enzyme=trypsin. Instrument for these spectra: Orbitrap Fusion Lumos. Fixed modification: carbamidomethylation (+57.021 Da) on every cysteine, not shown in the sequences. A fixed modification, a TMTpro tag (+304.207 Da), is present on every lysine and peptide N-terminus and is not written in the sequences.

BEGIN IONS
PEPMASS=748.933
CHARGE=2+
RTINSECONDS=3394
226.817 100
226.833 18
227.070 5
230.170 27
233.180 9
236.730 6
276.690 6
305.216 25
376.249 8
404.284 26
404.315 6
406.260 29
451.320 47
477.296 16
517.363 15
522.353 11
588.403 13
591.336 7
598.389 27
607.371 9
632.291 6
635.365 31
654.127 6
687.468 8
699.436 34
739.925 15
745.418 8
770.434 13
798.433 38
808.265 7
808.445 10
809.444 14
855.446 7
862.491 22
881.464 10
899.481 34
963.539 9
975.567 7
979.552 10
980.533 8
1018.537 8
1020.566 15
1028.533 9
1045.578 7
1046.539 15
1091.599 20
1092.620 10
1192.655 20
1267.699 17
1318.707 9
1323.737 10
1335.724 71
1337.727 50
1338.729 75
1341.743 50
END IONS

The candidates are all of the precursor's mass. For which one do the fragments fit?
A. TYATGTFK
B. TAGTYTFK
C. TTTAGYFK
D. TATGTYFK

TAGTYTFK, listed as B.

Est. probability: 99%
Peak identities: 305.216 (tag ion); 406.260 (b1); 451.320 (y1); 477.296 (b2); 598.389 (y2); 607.371 (a4); 635.365 (b4); 699.436 (y3); 739.925 (precursor-H2O++); 770.434 (a5); 798.433 (b5); 862.491 (y4); 881.464 (b6-H2O); 899.481 (b6); 963.539 (y5); 1020.566 (y6); 1028.533 (b7-H2O); 1046.539 (b7); 1091.599 (y7)